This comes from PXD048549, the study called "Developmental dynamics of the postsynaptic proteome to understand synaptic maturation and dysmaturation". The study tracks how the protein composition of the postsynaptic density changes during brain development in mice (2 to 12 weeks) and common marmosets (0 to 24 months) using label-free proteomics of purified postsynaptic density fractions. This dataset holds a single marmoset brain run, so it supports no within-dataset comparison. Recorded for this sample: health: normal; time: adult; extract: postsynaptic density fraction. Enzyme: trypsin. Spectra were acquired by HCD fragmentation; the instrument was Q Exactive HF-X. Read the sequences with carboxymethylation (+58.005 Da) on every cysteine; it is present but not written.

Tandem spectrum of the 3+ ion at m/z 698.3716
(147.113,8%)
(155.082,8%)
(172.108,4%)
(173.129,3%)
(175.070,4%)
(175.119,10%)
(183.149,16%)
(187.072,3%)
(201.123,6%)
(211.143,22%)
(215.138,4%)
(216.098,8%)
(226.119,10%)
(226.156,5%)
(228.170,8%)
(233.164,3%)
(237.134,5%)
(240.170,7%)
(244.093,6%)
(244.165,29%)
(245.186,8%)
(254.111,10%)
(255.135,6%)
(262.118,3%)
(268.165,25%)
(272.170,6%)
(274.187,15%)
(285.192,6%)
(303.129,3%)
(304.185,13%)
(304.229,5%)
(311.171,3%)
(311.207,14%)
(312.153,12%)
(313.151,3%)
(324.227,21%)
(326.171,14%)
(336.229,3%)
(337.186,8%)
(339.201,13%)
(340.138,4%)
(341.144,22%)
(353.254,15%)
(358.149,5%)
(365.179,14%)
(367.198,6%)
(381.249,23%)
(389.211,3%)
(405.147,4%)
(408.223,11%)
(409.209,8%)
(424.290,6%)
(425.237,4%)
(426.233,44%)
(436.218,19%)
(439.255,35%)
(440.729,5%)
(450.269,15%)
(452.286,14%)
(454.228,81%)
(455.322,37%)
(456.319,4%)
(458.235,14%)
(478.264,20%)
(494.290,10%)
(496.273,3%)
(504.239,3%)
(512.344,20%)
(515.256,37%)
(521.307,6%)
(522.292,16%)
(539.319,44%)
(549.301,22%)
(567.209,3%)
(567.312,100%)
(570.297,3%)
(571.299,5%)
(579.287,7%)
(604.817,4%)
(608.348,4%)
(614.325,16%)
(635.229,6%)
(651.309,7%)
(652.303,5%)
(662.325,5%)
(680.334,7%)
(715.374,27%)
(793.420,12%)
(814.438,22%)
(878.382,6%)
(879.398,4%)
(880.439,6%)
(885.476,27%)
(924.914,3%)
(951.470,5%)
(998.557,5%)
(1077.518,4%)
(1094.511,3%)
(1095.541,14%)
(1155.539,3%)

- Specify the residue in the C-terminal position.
  That is arginine (R).

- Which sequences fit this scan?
  HVDVQTLSSQLAVTVGPGER (prob. 99%)

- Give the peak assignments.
    175.12 y1
  226.12 b4²⁺
  237.13 b2
  440.73 b8²⁺
  458.24 y4
  515.26 y5
  579.29 b5
  604.82 b11²⁺
  614.33 y6
  662.33 b6-H2O
  680.33 b6
  715.37 y7
  793.42 b7
  814.44 y8
  885.48 y9
  998.56 y10
  1095.54 b10

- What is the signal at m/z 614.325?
  The ion observed at m/z 614.325 is y6. It represents the last 6 residues (VGPGER), charge 1+.

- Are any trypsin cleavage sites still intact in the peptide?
  Missed cleavages: none.

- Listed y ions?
  y1, y4, y5, y6, y7, y8, y9 and y10.

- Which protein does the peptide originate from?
  Immunoglobulin superfamily member 8 (Igsf8, Q8R366, Mus musculus), residues 293 to 312 (not unique: other genes encoding it, 1).